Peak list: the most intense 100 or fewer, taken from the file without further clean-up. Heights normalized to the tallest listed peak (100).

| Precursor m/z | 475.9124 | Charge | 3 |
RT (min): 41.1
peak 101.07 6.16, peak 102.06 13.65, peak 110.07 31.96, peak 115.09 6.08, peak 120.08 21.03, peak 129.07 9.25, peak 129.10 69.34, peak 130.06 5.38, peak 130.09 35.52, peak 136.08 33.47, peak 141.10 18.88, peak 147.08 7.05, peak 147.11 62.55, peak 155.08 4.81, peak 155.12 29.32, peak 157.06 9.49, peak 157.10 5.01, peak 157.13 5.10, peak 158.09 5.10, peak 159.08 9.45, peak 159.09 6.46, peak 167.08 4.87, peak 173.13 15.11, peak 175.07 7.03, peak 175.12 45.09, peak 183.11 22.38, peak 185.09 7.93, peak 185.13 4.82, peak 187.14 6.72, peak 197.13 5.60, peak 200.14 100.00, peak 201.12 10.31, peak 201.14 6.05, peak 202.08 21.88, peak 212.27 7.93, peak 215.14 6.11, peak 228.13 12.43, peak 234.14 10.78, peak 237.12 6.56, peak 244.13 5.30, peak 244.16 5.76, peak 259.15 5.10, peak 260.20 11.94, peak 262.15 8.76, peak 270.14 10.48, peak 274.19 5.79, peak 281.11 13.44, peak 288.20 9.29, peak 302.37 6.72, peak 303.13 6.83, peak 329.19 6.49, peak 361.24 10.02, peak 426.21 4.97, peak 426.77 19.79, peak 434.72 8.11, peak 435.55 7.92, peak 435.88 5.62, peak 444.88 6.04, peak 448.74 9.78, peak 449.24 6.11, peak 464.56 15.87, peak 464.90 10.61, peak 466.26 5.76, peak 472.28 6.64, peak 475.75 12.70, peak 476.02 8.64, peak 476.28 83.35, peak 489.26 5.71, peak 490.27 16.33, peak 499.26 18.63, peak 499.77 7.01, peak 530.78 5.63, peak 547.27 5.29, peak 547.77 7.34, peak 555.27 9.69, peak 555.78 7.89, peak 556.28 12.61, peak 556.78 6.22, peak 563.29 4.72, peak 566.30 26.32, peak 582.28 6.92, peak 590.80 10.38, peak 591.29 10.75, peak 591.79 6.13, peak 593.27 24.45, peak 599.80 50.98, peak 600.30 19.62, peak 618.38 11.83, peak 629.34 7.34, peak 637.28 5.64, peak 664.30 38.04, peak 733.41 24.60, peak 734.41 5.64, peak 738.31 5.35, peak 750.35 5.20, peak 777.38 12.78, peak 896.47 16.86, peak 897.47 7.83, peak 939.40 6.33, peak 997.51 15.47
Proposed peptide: NISNTYDKETIK [0.99]
Mods: none
Chemical formula: C61H100N16O23
Theoretical neutral mass: 1424.7147 Da
Error: +0.5 ppm
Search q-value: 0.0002
Species: Mus musculus
Observed mass: 1424.715 Da
Peak identities:
147.11 → y(1)
260.20 → y(2)
361.24 → y(3)
618.38 → y(5)
733.41 → y(6)
896.47 → y(7)
448.74 → y(7)++
997.51 → y(8)
499.26 → y(8)++
556.28 → y(9)++
599.80 → y(10)++
228.13 → b(2)
129.10 → y(1)-H2O
130.09 → y(1)-NH3
472.28 → y(4)-H2O
547.27 → y(9)-H2O++
547.77 → y(9)-NH3++
590.80 → y(10)-H2O++
200.14 → a(2)
303.13 → int SNT
102.06 → imm. E
136.08 → imm. Y
201.14 → a(2) 13C
449.24 → y(7)++ 13C
499.77 → y(8)++ 13C
556.78 → y(9)++ 13C
591.29 → y(10)-H2O++ 13C
591.79 → y(10)-H2O++ 13C2
600.30 → y(10)++ 13C
734.41 → y(6) 13C
897.47 → y(7) 13C

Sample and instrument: Organisms in this study: Mus musculus and Rattus norvegicus. Experimental condition: material: brain membrane fraction; treatment: none (input membranes); method: Q Exactive HF-X, HCD top25. Proteolysis: trypsin. Fragmentation = HCD.